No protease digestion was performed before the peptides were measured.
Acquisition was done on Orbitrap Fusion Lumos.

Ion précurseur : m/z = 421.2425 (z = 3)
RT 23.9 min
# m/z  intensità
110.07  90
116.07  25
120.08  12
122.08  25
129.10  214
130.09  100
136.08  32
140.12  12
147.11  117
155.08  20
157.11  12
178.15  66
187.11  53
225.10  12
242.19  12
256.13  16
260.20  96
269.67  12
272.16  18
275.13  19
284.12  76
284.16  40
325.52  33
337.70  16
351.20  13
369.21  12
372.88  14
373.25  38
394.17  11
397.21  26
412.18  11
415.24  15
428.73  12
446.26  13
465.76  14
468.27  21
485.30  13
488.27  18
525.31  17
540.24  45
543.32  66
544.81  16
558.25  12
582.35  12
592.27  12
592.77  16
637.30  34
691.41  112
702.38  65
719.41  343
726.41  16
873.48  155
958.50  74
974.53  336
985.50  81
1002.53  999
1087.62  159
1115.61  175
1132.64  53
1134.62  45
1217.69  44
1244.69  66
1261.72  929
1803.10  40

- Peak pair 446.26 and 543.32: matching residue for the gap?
  Observed difference: 97.06. Matching residue: proline (P). Residue mass: 97.05.

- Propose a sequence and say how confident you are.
  RRATPHPGELK
Certainty: secure, 99%

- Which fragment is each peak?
  y1 147.11, y2 260.20, y4 446.26, y5 543.32, y5^2 272.16, b2^2 157.11, b4 485.30, b5 582.35, b6 719.41, b8 873.48, b9 1002.53, b10 1115.61, y1-18 129.10, y1-17 130.09, y2-18 242.19, y5-18 525.31, b4-17 468.27, b6-17 702.38, b6-18^2 351.20, b8-17^2 428.73, b9-17 985.50, a6 691.41, a9 974.53, a10 1087.62, p-18^3 415.24, p 1261.72, int(PG) 155.08, int(PGE) 284.12, int(PGEL) 397.21, imm. H 110.07

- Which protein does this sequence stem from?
  Leucine-rich repeat-containing protein 1 (LRRC1, Q9BTT6), residues 477 to 487.

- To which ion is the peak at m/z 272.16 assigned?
  m/z: 272.16 | Ion: y5^2 | Description: the last 5 residues (PGELK), charge 2+

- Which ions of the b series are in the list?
  b2, b4, b5, b6, b8, b9 and b10.